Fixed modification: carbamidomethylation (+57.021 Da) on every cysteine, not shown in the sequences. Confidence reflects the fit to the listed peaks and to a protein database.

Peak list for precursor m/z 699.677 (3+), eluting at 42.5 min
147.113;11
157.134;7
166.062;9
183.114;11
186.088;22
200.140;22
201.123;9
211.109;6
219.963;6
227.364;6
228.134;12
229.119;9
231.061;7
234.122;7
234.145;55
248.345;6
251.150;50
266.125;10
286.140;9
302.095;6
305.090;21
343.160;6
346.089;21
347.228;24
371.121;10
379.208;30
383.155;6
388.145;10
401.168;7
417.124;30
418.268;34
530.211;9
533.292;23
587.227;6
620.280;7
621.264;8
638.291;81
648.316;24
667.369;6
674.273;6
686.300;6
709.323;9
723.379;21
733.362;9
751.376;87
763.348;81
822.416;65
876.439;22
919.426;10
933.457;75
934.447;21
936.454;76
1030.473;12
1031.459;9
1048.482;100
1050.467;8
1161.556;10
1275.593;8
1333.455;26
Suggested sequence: IHQSGDLANLDGLDDDALSK, near certain, 99%
Modified residues: none
Formula: C87H141N25O35
Intensity explained: 85%
From protein: uS12 prolyl 3,4-dihydroxylase (SMACR_00456, A0A8S8ZSL8)
Residues: 97-116
Residues the ladder does not order: I1-H2, S4-D6
Annotated peaks: 147.113 y1 | 234.145 y2 | 347.228 y3 | 418.268 y4 | 533.292 y5 | 648.316 y6 | 763.348 y7 | 876.439 y8 | 933.457 y9 | 1048.482 y10 | 1161.556 y11 | 1275.593 y12 | 251.150 b2 | 379.208 b3 | 638.291 b6 | 751.376 b7 | 822.416 b8 | 936.454 b9 | 201.123 y4-17^2+ | 1030.473 y10-18 | 1031.459 y10-17 | 620.280 b6-18 | 621.264 b6-17 | 733.362 b7-18 | 919.426 b9-17 | 723.379 a7 | 186.088 int(AN) | 200.140 int(NL-28) | 228.134 int(NL) | 229.119 int(DL) | 231.061 int(DD) | 266.125 int(HQ) | 286.140 int(GDL) | 343.160 int(NLD) | 346.089 int(DDD) | 388.145 int(QSGD) | 401.168 int(DGLD) | 417.124 int(DDDA)

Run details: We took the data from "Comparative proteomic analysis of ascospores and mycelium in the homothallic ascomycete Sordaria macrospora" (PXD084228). The sample material stems from Sordaria macrospora. Sample conditions: genotype: wild type; medium: SWG medium. Protein cleavage by trypsin. Instrument used: Q Exactive HF. Fragmentation used: HCD.